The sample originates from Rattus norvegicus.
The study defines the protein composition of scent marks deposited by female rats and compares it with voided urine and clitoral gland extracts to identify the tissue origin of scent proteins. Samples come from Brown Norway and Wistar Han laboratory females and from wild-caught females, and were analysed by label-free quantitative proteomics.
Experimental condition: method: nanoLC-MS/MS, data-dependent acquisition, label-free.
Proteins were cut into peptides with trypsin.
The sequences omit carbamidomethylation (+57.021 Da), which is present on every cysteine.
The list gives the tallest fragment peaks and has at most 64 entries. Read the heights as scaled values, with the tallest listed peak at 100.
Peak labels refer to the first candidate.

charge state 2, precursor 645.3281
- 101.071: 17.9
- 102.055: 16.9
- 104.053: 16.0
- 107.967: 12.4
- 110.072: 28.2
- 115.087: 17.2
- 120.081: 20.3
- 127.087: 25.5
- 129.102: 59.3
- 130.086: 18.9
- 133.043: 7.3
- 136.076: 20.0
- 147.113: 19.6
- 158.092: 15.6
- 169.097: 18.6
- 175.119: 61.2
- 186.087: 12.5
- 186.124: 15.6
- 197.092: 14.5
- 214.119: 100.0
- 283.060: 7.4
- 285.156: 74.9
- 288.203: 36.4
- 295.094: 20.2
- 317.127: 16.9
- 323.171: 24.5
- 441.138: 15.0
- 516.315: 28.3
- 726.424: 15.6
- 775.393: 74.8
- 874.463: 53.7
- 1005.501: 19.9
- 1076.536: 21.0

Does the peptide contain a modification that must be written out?
The answer is no.

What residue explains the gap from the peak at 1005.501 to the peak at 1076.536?
The gap equals 71.035 and corresponds to alanine (A), which has a residue mass of 71.037.

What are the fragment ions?
175.119 = y1+ | 288.203 = y2+ | 516.315 = y4+ | 775.393 = y7+ | 874.463 = y8+ | 1005.501 = y9+ | 1076.536 = y10+ | 214.119 = b2+ | 285.156 = b3+ | 158.092 = y1-NH3+ | 197.092 = b2-NH3+ | 186.124 = a2+ | 186.087 = NA internal | 317.127 = NAM internal | 102.055 = imm(E) | 104.053 = imm(M)

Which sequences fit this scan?
VNAMVGSDVELR
P(correct): 99%

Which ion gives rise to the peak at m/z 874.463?
That peak, m/z 874.463, is y8+: the last 8 residues (VGSDVELR), charge 1+.

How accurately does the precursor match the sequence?
The m/z should be 645.3295 in theory, so the error is -2.2 ppm.

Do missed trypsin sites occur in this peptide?
Missed sites: 0.

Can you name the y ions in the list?
y1, y2, y4, y7, y8, y9 and y10.